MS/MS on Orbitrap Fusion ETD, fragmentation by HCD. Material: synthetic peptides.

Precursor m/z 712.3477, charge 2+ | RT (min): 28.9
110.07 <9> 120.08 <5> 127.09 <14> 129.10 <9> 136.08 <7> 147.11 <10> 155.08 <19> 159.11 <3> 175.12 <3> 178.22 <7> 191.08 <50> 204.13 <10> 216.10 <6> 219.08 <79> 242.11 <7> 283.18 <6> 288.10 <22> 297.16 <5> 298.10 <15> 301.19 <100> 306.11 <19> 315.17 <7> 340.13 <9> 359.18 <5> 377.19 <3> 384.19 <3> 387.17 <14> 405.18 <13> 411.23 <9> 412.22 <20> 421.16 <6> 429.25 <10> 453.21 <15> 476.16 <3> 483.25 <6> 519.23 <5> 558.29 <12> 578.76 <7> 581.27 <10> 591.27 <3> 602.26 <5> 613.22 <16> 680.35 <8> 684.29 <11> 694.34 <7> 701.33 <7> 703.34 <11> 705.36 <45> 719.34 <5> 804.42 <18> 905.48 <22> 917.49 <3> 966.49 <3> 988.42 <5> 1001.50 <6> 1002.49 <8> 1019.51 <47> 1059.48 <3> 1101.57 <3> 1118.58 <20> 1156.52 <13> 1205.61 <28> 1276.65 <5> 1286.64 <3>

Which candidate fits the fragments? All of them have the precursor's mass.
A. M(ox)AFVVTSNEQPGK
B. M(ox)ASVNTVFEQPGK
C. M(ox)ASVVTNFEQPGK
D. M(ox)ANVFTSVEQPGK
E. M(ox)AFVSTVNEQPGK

B, i.e. M(ox)ASVNTVFEQPGK. Matched b and y ion counts: 8 for A, 17 for B, 14 for C, 8 for D and 8 for E.

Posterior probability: 99%
Matched peaks:
| m/z | ion |
|---|---|
| 147.11 | y1 |
| 204.13 | y2 |
| 301.19 | y3 |
| 429.25 | y4 |
| 558.29 | y5 |
| 705.36 | y6 |
| 804.42 | y7 |
| 905.48 | y8 |
| 1019.51 | y9 |
| 1118.58 | y10 |
| 1205.61 | y11 |
| 1276.65 | y12 |
| 219.08 | b2 |
| 306.11 | b3 |
| 405.18 | b4 |
| 519.23 | b5 |
| 719.34 | b7 |
| 129.10 | y1-H2O |
| 283.18 | y3-H2O |
| 411.23 | y4-H2O |
| 412.22 | y4-NH3 |
| 1001.50 | y9-H2O |
| 1002.49 | y9-NH3 |
| 155.08 | b2-CH4SO |
| 242.11 | b3-CH4SO |
| 288.10 | b3-H2O |
| 387.17 | b4-H2O |
| 602.26 | b6-H2O |
| 701.33 | b7-H2O |
| 191.08 | a2 |
| 377.19 | a4 |
| 680.35 | p-CH4SO++ |
| 703.34 | p-H2O++ |
| 216.10 | int NT |
| 297.16 | int VNT-H2O |
| 315.17 | int VNT |
| 120.08 | F immonium |